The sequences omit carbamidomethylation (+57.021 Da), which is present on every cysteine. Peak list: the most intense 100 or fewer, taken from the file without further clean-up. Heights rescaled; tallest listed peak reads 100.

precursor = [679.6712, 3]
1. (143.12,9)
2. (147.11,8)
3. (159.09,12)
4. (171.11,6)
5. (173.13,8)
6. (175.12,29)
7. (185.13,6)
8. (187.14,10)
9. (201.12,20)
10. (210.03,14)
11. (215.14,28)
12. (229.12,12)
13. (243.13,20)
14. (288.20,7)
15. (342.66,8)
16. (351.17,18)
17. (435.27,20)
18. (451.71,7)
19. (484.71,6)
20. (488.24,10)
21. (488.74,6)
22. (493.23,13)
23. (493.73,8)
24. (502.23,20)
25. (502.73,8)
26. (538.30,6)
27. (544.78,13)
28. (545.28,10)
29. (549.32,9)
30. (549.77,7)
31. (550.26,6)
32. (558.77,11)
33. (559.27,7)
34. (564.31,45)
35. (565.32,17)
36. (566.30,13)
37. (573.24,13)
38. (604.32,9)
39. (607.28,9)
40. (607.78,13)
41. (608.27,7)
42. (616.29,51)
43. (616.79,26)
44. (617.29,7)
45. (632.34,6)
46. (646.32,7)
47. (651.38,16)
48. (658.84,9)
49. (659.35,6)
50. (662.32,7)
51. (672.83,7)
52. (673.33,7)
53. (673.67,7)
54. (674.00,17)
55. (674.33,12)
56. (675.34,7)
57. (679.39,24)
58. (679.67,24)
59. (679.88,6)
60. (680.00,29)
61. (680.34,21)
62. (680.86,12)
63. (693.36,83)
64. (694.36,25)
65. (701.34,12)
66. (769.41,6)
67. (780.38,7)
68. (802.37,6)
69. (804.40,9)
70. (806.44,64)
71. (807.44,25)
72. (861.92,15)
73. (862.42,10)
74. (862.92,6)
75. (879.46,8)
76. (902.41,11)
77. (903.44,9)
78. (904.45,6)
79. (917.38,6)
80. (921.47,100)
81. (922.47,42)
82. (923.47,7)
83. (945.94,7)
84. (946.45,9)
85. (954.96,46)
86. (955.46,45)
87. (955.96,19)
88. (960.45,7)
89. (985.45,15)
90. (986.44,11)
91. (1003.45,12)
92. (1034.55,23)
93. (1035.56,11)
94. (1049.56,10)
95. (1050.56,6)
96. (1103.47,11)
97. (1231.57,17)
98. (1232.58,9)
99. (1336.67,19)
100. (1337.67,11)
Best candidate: KWDRN(deam)GSGTLDLEEFLR (99%)
PTMs: deamidation on N5
Monoisotopic mass: 2035.9963 Da
Precursor mass error: -2.2 ppm
Intensity explained: 78%
Bonds covered: 13 of 16
Observed mass: 2035.992 Da
Fragment matches: 159.09 [Imm-W]; 175.12 [y1+]; 187.14 [int(TL-CO)]; 201.12 [int(LD-CO)]; 215.14 [int(TL)]; 229.12 [int(LD)]; 243.13 [int(LE)]; 288.20 [y2+]; 342.66 [b5-NH3++]; 351.17 [b5++]; 435.27 [y3+]; 451.71 [b8++]; 493.23 [b9-H2O++]; 493.73 [b9-H2O++ 13C]; 502.23 [b9++]; 502.73 [b9++ 13C]; 549.77 [b10-H2O++]; 550.26 [b10-H2O++ 13C]; 558.77 [b10++]; 559.27 [b10++ 13C]; 564.31 [y4+]; 565.32 [y4+ 13C]; 573.24 [int(WDRN(deam))]; 607.28 [b11-H2O++]; 607.78 [b11-NH3++]; 608.27 [b11-NH3++ 13C]; 616.29 [b11++]; 616.79 [b11++ 13C]; 617.29 [b11++ 13C2]; 672.83 [b12++]; 674.00 [precursor-NH3+++]; 674.33 [precursor-NH3+++ 13C]; 675.34 [y5-H2O+]; 679.67 [precursor+++]; 680.00 [precursor+++ 13C]; 680.34 [precursor+++ 13C2]; 693.36 [y5+]; 694.36 [y5+ 13C]; 701.34 [b5+]; 804.40 [y14++]; 806.44 [y6+]; 807.44 [y6+ 13C]; 861.92 [y15++]; 862.42 [y15++ 13C]; 862.92 [y15++ 13C2]; 902.41 [b8+]; 921.47 [y7+]; 922.47 [y7+ 13C]; 923.47 [y7+ 13C2]; 945.94 [y16-H2O++]; 954.96 [y16++]; 955.46 [y16++ 13C]; 955.96 [y16++ 13C2]; 985.45 [b9-H2O+]; 1003.45 [b9+]; 1034.55 [y8+]; 1035.56 [y8+ 13C]; 1231.57 [b11+]; 1232.58 [b11+ 13C]; 1336.67 [y12+]; 1337.67 [y12+ 13C]

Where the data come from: Biological source: Homo sapiens. Sample conditions: material: lung tissue; clinical group: adjacent non-malignant lung tissue; method: nanoLC-MS/MS, Q Exactive Plus, data-dependent, label-free. Digest: trypsin. The experiment used HCD for fragmentation.